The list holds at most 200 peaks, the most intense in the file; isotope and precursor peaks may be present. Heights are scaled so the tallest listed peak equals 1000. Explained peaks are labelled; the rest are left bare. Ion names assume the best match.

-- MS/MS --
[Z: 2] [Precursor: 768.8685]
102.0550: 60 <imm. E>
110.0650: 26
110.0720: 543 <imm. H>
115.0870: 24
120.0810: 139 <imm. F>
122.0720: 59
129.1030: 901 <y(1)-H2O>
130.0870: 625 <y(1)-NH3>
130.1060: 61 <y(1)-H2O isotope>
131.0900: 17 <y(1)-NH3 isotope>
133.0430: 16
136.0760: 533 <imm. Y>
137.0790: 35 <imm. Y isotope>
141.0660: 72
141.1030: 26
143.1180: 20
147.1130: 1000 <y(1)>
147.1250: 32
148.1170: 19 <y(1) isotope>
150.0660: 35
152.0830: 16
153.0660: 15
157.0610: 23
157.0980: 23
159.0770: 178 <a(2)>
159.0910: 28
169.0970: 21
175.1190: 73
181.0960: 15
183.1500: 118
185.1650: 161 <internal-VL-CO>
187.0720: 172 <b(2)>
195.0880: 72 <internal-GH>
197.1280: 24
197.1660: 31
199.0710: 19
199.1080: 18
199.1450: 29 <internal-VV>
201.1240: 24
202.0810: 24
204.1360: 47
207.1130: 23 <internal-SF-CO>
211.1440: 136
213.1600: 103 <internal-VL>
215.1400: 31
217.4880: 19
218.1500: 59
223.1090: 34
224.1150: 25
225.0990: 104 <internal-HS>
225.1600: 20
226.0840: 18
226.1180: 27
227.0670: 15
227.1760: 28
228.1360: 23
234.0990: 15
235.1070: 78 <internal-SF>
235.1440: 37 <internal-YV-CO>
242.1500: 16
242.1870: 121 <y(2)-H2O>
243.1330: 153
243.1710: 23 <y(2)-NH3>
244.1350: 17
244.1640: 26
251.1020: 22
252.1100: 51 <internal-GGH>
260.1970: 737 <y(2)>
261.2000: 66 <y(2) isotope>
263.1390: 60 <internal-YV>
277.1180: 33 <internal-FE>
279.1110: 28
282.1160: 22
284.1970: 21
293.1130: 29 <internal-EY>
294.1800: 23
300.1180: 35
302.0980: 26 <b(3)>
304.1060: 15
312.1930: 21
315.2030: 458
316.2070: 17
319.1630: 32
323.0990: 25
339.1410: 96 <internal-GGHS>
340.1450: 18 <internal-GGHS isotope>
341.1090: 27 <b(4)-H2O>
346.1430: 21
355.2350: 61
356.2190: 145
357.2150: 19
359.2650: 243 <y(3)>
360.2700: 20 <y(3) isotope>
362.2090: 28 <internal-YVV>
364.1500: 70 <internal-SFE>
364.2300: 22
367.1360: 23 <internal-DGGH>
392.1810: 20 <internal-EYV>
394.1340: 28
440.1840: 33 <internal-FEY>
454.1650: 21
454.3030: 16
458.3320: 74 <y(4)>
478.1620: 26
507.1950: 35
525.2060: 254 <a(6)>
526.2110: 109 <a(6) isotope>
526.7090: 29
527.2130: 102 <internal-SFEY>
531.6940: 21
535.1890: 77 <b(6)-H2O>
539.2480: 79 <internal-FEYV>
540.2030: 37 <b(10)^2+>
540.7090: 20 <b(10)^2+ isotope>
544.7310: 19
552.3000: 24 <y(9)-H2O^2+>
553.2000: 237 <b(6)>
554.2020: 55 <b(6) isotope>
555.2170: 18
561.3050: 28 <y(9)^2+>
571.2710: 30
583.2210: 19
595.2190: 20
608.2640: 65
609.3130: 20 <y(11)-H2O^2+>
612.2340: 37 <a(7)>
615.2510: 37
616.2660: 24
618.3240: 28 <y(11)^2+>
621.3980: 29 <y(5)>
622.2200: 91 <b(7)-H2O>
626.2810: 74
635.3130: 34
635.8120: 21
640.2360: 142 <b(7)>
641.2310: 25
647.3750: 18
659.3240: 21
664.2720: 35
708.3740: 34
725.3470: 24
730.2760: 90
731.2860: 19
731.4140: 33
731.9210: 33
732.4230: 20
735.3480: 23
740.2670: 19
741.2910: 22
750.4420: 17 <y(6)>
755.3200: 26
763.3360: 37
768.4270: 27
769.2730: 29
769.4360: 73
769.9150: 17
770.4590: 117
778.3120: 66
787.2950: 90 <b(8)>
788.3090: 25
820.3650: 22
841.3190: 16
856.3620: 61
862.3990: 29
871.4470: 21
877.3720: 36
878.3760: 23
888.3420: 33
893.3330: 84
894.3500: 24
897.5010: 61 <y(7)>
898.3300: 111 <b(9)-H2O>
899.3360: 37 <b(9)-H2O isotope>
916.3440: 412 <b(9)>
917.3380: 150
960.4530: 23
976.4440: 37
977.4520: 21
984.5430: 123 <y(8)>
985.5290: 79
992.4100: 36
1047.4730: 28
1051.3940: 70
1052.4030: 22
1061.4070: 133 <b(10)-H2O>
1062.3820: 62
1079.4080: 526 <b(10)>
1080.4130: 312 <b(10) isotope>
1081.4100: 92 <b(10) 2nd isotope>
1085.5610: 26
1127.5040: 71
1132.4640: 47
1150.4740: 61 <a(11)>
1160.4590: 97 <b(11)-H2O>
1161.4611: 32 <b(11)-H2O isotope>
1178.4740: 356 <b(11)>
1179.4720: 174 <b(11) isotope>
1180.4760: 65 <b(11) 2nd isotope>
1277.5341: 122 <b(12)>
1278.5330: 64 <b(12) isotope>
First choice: GEDGGHSFEYVVLK [firm]
Molecular formula: C69H101N17O23
Calculated monoisotopic mass: 1535.7256 Da
Precursor mass error: -2.1 ppm

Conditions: Derived from Neurospora crassa. Sample details: strain: FGSC 2489; genotype: wild type; medium: Vogel's salts, pre-grown on 2% sucrose; treatment: D-galacturonic acid + L-rhamnose; dose: 1 mM each; time: 2 minute. The peptides come from proteins digested with trypsin. Instrument of acquisition: Q Exactive.